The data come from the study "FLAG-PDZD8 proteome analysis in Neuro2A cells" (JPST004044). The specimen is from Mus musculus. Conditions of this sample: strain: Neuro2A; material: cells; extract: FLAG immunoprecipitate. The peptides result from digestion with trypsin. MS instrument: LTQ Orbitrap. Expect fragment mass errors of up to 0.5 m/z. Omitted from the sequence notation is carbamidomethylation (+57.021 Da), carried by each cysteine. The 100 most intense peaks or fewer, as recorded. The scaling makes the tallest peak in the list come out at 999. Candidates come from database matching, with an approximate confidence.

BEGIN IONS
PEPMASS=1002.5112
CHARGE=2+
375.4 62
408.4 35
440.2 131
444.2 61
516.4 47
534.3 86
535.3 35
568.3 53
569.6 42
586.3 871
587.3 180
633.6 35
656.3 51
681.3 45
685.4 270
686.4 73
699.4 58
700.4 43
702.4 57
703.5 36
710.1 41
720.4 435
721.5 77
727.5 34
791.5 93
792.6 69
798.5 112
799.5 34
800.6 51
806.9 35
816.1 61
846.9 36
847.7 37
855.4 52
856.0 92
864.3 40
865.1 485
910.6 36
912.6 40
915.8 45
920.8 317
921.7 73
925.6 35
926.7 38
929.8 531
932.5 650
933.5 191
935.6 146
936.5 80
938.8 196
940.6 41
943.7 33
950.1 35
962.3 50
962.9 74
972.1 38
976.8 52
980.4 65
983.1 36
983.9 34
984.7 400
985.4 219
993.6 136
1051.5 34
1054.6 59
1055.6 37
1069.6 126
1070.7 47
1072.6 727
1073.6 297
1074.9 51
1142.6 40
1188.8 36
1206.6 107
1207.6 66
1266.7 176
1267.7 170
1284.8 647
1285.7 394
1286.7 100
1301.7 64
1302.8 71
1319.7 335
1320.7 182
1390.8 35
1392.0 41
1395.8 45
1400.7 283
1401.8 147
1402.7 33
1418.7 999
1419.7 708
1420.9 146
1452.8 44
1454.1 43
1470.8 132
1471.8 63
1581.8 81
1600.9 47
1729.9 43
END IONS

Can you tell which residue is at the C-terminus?
Residue: lysine (K).

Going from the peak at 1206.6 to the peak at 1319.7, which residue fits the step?
With a residue mass of 113.1, leucine or isoleucine (L/I) matches the gap of 113.1.

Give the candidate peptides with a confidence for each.
YLKEGEPDHHIVPNVEK
Match confidence: 99%
Also possible: none in contention

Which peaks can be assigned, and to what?
586.3: y5, 685.4: y6, 798.5: y7, 935.6: y8, 1072.6: y9, 1284.8: y11, 1470.8: y13, 534.3: b4, 720.4: b6, 932.5: b8, 1069.6: b9, 1206.6: b10, 1319.7: b11, 1418.7: b12, 929.8: b16 2+, 568.3: y5-H2O, 1054.6: y9-H2O, 1266.7: y11-H2O, 1395.8: y12-H2O, 1452.8: y13-H2O, 1581.8: y14-H2O, 791.5: y14-H2O 2+, 516.4: b4-H2O, 702.4: b6-H2O, 1051.5: b9-H2O, 1301.7: b11-H2O, 1400.7: b12-H2O, 1390.8: a12, 920.8: y16 2+ or b16-H2O 2+, 993.6: precursor-H2O 2+, 535.3: b4 13C, 587.3: y5 13C, 686.4: y6 13C, 721.5: b6 13C, 933.5: b8 13C, 936.5: y8 13C, 1070.7: b9 13C, 1073.6: y9 13C, 1207.6: b10 13C, 1285.7: y11 13C, 1320.7: b11 13C, 1401.8: b12-H2O 13C, 1419.7: b12 13C, 1471.8: y13 13C

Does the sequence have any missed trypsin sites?
Cleavage was missed after K3, for a total of 1.